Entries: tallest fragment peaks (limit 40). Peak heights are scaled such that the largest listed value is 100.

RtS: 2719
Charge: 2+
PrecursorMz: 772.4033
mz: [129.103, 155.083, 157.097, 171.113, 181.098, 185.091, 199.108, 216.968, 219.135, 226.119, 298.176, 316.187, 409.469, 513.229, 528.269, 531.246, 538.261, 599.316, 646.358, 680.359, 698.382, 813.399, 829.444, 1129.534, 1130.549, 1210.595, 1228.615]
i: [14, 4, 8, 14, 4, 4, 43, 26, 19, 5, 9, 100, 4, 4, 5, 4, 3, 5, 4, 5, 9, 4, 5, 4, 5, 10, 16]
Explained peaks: {"219.14": "y2 +TV", "316.19": "y3 +P", "528.27": "b5", "599.32": "b6 +A", "698.38": "b7 +V", "813.40": "b8 +N[Deamidated]", "1129.53": "b12", "1228.62": "b13 +V", "298.18": "y3-H2O", "1210.60": "b13-H2O", "129.10": "internal GV-CO", "157.10": "internal GV", "171.11": "internal AV", "181.10": "internal PT-H2O", "199.11": "internal PT"}
Leading candidate: EAAQKAVN[Deamidated]SATGVPTV (strong)
Modifications: deamidation on N8
Elemental formula: C65H110N18O25
Matched intensity: 78%
Bond coverage: 7 of 15
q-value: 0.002
Protein's organism: Mus musculus
Precursor neutral mass: 1542.792 Da
Stretches of unproven order: E1-K5, S9-G12, T15-V16

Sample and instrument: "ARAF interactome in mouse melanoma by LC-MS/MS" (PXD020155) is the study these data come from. Species sampled: Mus musculus. Conditions of this sample: strain: NRAS-mutated mouse melanoma cells; material: cultured melanoma cells; medium: HAM F-12 with 10% fetal bovine serum; extract: anti-ARAF immunoprecipitation, on-bead tryptic digest. The peptides result from digestion with trypsin. Fragmentation: HCD; instrument: Q Exactive HF-X.